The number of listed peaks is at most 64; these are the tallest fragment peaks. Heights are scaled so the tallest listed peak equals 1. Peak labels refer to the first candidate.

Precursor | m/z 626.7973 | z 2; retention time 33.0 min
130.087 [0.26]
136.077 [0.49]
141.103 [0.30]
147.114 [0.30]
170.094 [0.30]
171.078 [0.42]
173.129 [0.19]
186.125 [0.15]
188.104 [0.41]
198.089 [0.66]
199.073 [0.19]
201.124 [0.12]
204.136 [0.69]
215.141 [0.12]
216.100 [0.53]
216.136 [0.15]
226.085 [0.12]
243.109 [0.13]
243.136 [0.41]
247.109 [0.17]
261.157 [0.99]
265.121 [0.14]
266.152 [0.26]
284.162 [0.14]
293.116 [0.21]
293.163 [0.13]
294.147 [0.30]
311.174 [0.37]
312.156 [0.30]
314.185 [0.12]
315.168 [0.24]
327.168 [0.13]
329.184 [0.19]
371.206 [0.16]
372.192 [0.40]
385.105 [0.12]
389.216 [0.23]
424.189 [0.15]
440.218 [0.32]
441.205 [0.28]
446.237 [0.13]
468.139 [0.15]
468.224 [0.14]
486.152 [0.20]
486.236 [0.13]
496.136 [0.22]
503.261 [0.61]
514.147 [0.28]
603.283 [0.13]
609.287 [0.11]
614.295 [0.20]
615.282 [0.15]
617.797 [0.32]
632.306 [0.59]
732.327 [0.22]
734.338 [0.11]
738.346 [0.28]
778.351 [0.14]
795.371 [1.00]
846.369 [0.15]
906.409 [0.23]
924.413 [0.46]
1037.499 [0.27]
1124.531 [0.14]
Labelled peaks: y1 +K[+57.0215] 204.136; y2 +G 261.157; y3 +Q 389.216; y4 +N 503.261; y5 +E 632.306; y6 +Y 795.371; y7 +E 924.413; y8 +L 1037.499; y9 +S 1124.531; b2 +QS 216.100; b3 +L 329.184; y1-H2O 186.125; y3-H2O 371.206; y3-NH3 372.192; y4-NH3 486.236; y5-H2O 614.295; y5-NH3 615.282; y7-H2O 906.409; b2-H2O 198.089; b2-NH3 199.073; b3-H2O 311.174; b3-NH3 312.156; b4-H2O 440.218; b4-NH3 441.205; b5-H2O 603.283; b6-H2O 732.327; b7-H2O 846.369; a2 188.104; precursor-H2O(2+) 617.797; internal SL-CO 173.129; internal SL 201.124; internal LE-CO 215.141; internal NQ 243.109; internal LE 243.136; internal EY-CO 265.121; internal EY 293.116; imm(Y) 136.077
Best hit: QSLEYENQGK[+57.0215]
Est. probability: 0.75

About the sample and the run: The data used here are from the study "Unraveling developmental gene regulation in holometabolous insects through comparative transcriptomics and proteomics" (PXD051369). The material is from Bombyx mori. Sample conditions: material: whole animal; time: egg, freshly laid (white); stage: egg. Digestion was done with trypsin. The spectra come from Orbitrap Exploris 480, and fragmentation was by HCD.